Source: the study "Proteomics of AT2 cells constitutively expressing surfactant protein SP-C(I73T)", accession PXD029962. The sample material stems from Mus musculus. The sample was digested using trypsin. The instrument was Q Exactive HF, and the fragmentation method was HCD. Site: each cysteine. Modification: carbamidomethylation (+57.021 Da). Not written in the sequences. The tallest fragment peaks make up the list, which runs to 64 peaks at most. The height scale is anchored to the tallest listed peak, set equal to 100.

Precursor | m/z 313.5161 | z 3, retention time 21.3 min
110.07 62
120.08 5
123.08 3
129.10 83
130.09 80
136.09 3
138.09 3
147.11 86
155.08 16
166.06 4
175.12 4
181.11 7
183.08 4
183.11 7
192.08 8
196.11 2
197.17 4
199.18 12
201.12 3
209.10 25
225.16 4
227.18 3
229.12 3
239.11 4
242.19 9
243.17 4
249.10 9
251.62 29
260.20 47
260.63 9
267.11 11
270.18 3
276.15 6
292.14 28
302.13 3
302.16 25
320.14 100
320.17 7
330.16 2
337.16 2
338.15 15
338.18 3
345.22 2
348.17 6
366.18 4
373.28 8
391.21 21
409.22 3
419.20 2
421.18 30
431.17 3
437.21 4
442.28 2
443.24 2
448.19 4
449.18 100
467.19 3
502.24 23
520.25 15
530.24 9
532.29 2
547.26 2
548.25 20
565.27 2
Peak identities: 147.11 y1 +K, 260.20 y2 +L, 373.28 y3 +I, 338.15 b3 +EAH, 467.19 b4 +E, 129.10 y1-H2O, 130.09 y1-NH3, 242.19 y2-H2O, 243.17 y2-NH3, 183.08 b2-H2O, 320.14 b3-H2O, 449.18 b4-H2O, 548.25 b5-H2O, 181.11 internal-AH-CO, 199.18 internal-IL-CO, 201.12 internal-EV-CO, 209.10 internal-AH, 227.18 internal-IL, 229.12 internal-EV, 239.11 internal-HE-CO, 249.10 internal-HE-H2O, 267.11 internal-HE, 348.17 internal-HEV-H2O, 366.18 internal-HEV, 437.21 internal-AHEV, 110.07 H immonium
Hits:
  EAHEVILK [98%]
PTMs: none
Elemental formula: C42H71N11O13
Calculated monoisotopic mass: 937.5233 Da
Measured neutral mass: 937.526 Da
Order not shown by the fragments: E1-H3